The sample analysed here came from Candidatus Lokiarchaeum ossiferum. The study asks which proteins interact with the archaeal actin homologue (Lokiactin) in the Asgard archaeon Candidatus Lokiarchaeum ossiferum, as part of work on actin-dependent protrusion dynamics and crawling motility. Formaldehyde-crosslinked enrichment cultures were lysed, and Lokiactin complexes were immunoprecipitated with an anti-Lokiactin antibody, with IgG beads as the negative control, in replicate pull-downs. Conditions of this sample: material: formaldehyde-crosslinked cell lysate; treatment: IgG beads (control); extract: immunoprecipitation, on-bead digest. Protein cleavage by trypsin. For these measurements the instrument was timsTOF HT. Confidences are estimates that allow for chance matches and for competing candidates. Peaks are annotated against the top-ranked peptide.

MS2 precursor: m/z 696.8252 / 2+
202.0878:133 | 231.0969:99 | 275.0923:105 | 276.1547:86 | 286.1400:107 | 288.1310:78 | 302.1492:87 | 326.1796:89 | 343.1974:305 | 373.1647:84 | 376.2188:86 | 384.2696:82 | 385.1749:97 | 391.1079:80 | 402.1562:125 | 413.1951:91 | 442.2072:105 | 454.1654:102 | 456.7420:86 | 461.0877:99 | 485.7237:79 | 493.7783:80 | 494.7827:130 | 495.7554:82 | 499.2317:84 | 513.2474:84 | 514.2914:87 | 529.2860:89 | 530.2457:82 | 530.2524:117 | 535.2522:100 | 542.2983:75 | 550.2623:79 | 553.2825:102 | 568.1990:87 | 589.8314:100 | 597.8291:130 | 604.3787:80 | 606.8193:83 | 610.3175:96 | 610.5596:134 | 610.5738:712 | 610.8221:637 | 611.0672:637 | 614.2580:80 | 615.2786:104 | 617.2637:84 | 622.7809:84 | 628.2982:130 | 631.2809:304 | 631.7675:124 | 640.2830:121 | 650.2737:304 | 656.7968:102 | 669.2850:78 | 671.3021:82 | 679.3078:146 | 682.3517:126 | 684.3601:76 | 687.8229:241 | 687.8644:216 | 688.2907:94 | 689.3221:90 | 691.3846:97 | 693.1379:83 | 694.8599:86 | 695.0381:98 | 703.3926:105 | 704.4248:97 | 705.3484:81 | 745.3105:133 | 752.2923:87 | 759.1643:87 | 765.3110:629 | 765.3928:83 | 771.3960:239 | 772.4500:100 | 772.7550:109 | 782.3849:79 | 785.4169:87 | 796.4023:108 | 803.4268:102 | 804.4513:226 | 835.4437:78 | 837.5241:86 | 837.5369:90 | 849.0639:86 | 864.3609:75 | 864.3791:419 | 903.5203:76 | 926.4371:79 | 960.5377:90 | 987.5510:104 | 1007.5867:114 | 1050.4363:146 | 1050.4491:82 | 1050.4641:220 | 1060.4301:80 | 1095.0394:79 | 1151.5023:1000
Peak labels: y9 (1151.5023), y6 (765.3110), y7 (864.3791), b3 (343.1974), y5 (650.2737), y10-H2O 2+ (631.2809), precursor-H2O 2+ (687.8229), y10-NH3 2+ (631.7675), y10 2+ (640.2830), y4 (535.2522), b4 (529.2860), y2 (276.1547), y8 (1050.4491)
Best match: IQTWVDDQMEK [high]
Modified residues: none
Theoretical neutral mass: 1391.6391 Da
Precursor error: -2.3 ppm
Protein: ATP-dependent RNA helicase SrmB (NEF87_000481, A0ABY6HL95)
Protein positions: 39-49
Neutral mass: 1391.636 Da
Stretches of unproven order: Q8-M9, E10-K11